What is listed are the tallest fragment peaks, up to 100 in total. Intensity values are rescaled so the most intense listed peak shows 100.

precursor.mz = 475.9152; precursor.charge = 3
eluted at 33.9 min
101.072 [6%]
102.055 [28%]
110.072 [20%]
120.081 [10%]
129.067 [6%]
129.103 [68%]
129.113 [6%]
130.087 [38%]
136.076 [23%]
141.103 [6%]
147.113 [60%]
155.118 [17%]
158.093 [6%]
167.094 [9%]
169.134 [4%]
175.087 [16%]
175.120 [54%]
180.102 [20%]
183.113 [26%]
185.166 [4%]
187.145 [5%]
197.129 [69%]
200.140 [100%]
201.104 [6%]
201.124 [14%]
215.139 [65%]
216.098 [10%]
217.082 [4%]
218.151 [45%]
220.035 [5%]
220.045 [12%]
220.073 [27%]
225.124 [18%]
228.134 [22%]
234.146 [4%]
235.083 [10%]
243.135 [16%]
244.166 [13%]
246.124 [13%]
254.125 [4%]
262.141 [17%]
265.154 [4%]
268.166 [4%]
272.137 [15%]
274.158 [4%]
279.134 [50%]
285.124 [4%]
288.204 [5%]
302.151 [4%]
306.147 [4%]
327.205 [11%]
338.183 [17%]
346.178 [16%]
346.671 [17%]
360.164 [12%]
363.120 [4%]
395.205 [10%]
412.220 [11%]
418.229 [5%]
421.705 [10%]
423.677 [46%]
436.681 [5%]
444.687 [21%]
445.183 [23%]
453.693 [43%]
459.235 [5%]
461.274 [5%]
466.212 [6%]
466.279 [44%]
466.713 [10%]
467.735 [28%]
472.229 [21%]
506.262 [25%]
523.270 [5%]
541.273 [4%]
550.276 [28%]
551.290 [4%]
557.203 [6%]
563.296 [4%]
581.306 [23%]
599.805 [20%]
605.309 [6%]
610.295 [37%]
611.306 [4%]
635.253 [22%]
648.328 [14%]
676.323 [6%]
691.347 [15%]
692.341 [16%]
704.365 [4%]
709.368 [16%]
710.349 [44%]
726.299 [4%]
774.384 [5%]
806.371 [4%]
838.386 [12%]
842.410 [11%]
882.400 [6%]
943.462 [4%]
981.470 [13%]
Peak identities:
147.113  y1 +K
218.151  y2 +A
418.229  y4 +AE
648.328  y6 +TE
842.410  y7 +H[Carbamidomethyl]
421.705  y7^2
943.462  y8 +T
472.229  y8^2
550.276  y10^2 +GV
599.805  y11^2 +V
228.134  b2 +NL
327.205  b3 +V
129.103  y1-18
130.087  y1-17
201.124  y2-17
201.104  y4-17^2
541.273  y10-18^2
200.140  a2
395.205  internal VTH[Carbamidomethyl]
102.055  imm(E)
110.072  imm(H)
ID: NLVGVTH[Carbamidomethyl]TEAEAK
Probability correct: 0.90
Elemental formula: C60H100N18O22 | Theoretical neutral mass: 1424.7260 Da | Cleavages seen: 8 of 12 | Source protein: Cytochrome c1, heme protein, mitochondrial (Cyt-c1, Q9VRL0) | Position in protein: 115-127 | Species: Drosophila melanogaster | Neutral mass: 1424.724 Da | Order taken from the database: N1-L2, G4-V5, T8-E9, A10-E11

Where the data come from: Sample source (organism): Drosophila melanogaster. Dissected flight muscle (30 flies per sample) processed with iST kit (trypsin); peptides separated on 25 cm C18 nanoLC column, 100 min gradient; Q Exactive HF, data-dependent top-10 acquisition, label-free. Conditions of this sample: material: flight muscle. Peptides were generated by digestion with trypsin. The spectra come from Q Exactive HF, and fragmentation was by HCD.